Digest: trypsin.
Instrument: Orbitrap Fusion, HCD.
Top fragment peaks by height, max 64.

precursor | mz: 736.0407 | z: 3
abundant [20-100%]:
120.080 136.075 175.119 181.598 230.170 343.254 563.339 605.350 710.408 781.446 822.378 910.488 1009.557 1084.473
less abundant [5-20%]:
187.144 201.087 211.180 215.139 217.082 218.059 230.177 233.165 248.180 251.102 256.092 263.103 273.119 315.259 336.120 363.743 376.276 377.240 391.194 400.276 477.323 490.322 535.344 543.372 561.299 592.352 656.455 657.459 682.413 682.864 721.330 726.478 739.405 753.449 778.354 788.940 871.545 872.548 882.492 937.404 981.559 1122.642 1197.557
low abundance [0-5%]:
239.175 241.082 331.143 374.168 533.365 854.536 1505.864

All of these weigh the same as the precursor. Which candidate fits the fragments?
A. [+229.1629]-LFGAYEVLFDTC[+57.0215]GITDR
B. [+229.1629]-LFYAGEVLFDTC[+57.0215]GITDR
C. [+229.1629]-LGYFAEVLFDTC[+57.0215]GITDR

Answer C: [+229.1629]-LGYFAEVLFDTC[+57.0215]GITDR. b and y ions with a match: 14 for A, 14 for B and 16 for C.

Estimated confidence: 0.99
Peak assignments: imm. F 120.080, imm. Y 136.075, y1 175.119, internal IT-CO 187.144, internal AE 201.087, internal IT 215.139, internal DT 217.082, internal C[+57.0215]G 218.059, intact tag 230.170, internal FD 263.103, y2-NH3 273.119, a1 315.259, internal C[+57.0215]GI 331.143, b1 343.254, y3-NH3 374.168, y3 391.194, b2 400.276, a3 535.344, y5 561.299, b3 563.339, a4 682.413, b4 710.408, y6 721.330, a5 753.449, b5 781.446, y7 822.378, a6 882.492, b6 910.488, y8 937.404, a7 981.559, b7 1009.557, y9 1084.473, b8 1122.642, y10 1197.557